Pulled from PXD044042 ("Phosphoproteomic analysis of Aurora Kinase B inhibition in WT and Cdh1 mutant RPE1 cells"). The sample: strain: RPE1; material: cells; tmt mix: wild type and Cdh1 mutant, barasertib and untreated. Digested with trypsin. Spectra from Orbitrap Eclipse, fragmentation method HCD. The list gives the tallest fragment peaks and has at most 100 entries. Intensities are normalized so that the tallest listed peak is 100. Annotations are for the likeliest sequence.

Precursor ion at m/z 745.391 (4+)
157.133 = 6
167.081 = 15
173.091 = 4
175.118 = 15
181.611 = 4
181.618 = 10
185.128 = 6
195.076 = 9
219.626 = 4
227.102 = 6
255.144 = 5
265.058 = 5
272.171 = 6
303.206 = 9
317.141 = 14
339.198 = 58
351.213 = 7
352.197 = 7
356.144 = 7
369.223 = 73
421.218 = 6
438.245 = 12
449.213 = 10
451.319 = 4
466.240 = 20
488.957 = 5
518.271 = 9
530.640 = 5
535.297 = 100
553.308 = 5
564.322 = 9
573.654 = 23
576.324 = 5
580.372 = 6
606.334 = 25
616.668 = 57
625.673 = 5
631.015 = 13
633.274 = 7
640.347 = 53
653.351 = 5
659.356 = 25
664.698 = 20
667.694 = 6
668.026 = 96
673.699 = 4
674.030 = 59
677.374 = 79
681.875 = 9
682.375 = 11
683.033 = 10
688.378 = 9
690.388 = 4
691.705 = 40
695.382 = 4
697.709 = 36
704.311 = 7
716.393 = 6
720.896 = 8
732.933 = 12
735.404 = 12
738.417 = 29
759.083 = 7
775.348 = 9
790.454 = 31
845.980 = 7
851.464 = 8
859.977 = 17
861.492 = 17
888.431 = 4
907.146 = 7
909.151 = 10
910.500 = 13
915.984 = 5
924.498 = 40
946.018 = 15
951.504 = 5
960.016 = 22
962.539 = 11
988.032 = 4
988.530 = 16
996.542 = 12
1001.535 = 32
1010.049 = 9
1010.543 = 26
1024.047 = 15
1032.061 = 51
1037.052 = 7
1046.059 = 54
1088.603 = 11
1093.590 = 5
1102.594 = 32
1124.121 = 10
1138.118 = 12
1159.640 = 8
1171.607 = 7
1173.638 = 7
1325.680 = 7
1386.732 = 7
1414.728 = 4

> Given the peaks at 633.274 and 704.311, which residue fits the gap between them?
That is a gap of 71.037, so it matches alanine (A) (residue mass 71.037).

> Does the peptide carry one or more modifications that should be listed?
Yes, it bears a TMTpro tag on the N-terminus and phosphorylation on S22.

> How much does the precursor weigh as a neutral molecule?
A neutral mass of 2977.535 Da follows from (m/z − 1.00728) × 4.

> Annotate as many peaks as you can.
175.118 -> y1, 272.171 -> y2, 369.223 -> y3, 633.274 -> y5, 317.141 -> y5^2+, 704.311 -> y6, 775.348 -> y7, 888.431 -> y8, 339.198 -> b3^2+, 438.245 -> b5^2+, 690.388 -> b10^2+, 530.640 -> b12^3+, 859.977 -> b13^2+, 573.654 -> b13^3+, 924.498 -> b14^2+, 616.668 -> b14^3+, 960.016 -> b15^2+, 640.347 -> b15^3+, 1010.543 -> b16^2+, 674.030 -> b16^3+, 1046.059 -> b17^2+, 697.709 -> b17^3+, 1102.594 -> b18^2+, 735.404 -> b18^3+, 1138.118 -> b19^2+, 759.083 -> b19^3+, 1173.638 -> b20^2+, 255.144 -> y2-NH3, 351.213 -> y3-H2O, 352.197 -> y3-NH3, 219.626 -> y4-H3PO4^2+, 535.297 -> y5-H3PO4, 606.334 -> y6-H3PO4, 677.374 -> y7-H3PO4, 790.454 -> y8-H3PO4, 861.492 -> y9-H3PO4, 962.539 -> y10-H3PO4, 681.875 -> b10-NH3^2+, 738.417 -> b11-NH3^2+, 851.464 -> b13-NH3^2+, 915.984 -> b14-NH3^2+, 951.504 -> b15-NH3^2+, 1001.535 -> b16-H2O^2+, 1037.052 -> b17-H2O^2+, 1093.590 -> b18-H2O^2+, 720.896 -> parent-H3PO4^4+, 157.133 -> int AL-CO, 173.091 -> int AT, 185.128 -> int AL, 227.102 -> int PE, 265.058 -> int PS[Phospho], 356.144 -> int PEE, 682.375 -> b10-NH3^2+ 13C

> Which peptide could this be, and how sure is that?
[TMTpro]-TRDPTPRPPGLPEEATALAAPS[Phospho]PPR
Est. probability: 99%

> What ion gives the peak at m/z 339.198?
m/z 339.198 is due to b3^2+, that is, the first 3 residues (TRD), charge 2+.